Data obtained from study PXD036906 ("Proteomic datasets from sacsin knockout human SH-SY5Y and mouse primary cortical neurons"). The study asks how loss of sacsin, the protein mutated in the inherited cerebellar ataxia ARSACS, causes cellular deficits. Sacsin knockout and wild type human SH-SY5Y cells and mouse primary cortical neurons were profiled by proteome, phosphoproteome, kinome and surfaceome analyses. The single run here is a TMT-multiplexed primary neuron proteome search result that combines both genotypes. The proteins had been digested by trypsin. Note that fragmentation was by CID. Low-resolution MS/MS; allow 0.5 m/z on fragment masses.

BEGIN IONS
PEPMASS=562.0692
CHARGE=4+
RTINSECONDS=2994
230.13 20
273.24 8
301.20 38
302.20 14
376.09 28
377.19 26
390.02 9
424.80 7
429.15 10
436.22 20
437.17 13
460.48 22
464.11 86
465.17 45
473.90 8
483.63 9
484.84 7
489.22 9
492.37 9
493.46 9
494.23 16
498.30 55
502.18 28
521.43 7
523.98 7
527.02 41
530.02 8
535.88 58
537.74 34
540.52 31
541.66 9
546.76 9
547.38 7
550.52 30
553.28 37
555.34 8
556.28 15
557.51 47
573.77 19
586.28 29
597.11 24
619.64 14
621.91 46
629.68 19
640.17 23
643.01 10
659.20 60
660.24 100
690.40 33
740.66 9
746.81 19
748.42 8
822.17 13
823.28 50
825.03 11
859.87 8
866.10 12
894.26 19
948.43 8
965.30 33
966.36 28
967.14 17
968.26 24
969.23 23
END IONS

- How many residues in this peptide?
  Its length is 20 residues.

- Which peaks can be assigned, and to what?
  y4 390.02; y5 +H 527.02; y6 +L 640.17; y11 2+ 586.28; y12 2+ +A 621.91; y13 2+ +H 690.40; y16 2+ +PTA 825.03; b2 +[+229.1629]-QA 429.15; b9 2+ 537.74; b13 2+ 746.81; b16 3+ +LLH 619.64; a3 498.30; b10 2+ or b15 3+ 573.77; p-H2O 4+ 557.51

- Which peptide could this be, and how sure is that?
  [+229.1629]-QAPAPTAHAALPHLLHASGR, very high, 99%

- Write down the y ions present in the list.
  y4, y5, y6, y11, y12, y13 and y16.

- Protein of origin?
  Fatty acid synthase (Fasn, P19096), residues 410 to 429.

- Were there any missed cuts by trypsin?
  There are none.

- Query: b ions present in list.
  b2, b9, b13 and b16.